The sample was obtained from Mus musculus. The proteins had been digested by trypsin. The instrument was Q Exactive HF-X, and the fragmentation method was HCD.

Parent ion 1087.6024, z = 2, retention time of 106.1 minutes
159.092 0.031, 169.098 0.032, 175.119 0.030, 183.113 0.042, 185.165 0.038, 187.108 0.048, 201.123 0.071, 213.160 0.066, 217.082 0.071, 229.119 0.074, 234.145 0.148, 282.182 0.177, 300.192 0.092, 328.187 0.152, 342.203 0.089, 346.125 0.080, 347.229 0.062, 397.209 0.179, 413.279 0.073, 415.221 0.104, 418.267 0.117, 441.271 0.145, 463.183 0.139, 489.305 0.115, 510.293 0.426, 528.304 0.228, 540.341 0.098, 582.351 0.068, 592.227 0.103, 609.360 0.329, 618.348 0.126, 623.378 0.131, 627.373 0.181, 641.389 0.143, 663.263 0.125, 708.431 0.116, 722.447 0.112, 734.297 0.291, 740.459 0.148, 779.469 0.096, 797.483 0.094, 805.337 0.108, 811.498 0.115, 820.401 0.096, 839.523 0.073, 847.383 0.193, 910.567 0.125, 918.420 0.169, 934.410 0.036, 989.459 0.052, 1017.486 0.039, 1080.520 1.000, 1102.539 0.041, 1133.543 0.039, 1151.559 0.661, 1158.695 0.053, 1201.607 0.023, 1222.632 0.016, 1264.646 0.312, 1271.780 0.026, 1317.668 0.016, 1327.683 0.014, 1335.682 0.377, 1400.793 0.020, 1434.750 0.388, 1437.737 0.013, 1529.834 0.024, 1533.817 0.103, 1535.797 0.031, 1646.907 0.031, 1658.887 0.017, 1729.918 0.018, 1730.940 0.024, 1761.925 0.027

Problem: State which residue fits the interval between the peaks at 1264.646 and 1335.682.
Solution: Difference 71.036, in line with alanine (A) (residue mass 71.037).

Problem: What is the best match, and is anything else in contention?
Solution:
- LSVLDLVVALAPYSDEAAISK: 99%

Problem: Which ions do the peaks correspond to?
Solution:
ion	m/z
int AP	169.098
b2-18	183.113
int VL-28	185.165
int SV	187.108
b2	201.123
int VL	213.160
int LD	229.119
y2	234.145
b3-18	282.182
b3	300.192
int VLD	328.187
int LDL	342.203
y3	347.229
b4	413.279
int SVLD	415.221
y4	418.267
int VLDL	441.271
int PYSD	463.183
y5	489.305
b5-18	510.293
b5	528.304
int PYSDE	592.227
y6	618.348
b6-18	623.378
b6	641.389
int PYSDEA	663.263
b7-18	722.447
b7	740.459
y8	820.401
b8	839.523
b9	910.567
y10	1080.520
y11-18	1133.543
y11	1151.559
y12	1264.646
y13-18	1317.668
y13	1335.682
y14	1434.750
y15	1533.817
y16	1646.907
y17	1761.925

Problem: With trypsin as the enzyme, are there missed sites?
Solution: Missed cleavages: none.

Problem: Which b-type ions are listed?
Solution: b2, b3, b4, b5, b6, b7, b8 and b9.

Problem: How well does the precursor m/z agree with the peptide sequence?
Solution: The error is +0.9 ppm, given a calculated m/z of 1087.6014.

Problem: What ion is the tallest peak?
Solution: That's y10 at m/z 1080.520, in other words the last 10 residues (PYSDEAAISK), charge 1+.